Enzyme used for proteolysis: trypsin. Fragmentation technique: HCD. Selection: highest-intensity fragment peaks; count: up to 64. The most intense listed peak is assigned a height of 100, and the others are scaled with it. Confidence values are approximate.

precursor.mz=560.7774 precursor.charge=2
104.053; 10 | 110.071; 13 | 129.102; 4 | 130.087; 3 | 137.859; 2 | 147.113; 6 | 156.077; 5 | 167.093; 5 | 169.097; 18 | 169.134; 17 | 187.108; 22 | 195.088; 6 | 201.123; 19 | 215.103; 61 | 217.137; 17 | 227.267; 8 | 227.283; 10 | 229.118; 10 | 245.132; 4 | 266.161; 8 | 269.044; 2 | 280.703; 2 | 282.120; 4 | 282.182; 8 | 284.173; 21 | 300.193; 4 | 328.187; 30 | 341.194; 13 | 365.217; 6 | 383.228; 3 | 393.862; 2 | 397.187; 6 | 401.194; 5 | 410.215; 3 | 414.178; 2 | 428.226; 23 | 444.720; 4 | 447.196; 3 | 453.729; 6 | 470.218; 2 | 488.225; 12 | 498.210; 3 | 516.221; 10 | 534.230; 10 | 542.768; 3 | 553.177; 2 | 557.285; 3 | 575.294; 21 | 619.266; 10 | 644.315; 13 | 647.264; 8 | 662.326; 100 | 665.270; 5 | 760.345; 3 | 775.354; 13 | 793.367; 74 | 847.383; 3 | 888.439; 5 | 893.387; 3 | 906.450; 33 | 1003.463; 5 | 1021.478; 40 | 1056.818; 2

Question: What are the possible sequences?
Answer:
- VDLMSFSGHK: high, 99%

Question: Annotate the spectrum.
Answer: {"y6": 662.326, "y7": 793.367, "b2": 215.103, "y9": 1021.478, "y8": 906.450, "b3": 328.187, "y4": 428.226, "a2": 187.108, "y5": 575.294, "y2": 284.173, "int. DL-CO": 201.123, "int. LM-CO": 217.137, "y7-H2O": 775.354, "immonium H": 110.071, "y3": 341.194, "y6-H2O": 644.315, "int. DL": 229.118, "immonium M": 104.053, "y2-H2O": 266.161, "int. GH": 195.088, "y7 2+": 397.187, "y8 2+": 453.729, "y1": 147.113, "y9-H2O": 1003.463, "y8-H2O": 888.439, "int. GH-CO": 167.093, "int. SGH": 282.120, "y1-H2O": 129.102, "a3": 300.193, "int. LM": 245.132, "y8-H2O 2+": 444.720, "y5-H2O": 557.285, "y1-NH3": 130.087, "y4-H2O": 410.215}

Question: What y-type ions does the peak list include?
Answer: y1, y2, y3, y4, y5, y6, y7, y8 and y9.

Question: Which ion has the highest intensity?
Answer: m/z 662.326 is y6: the last 6 residues (SFSGHK), charge 1+.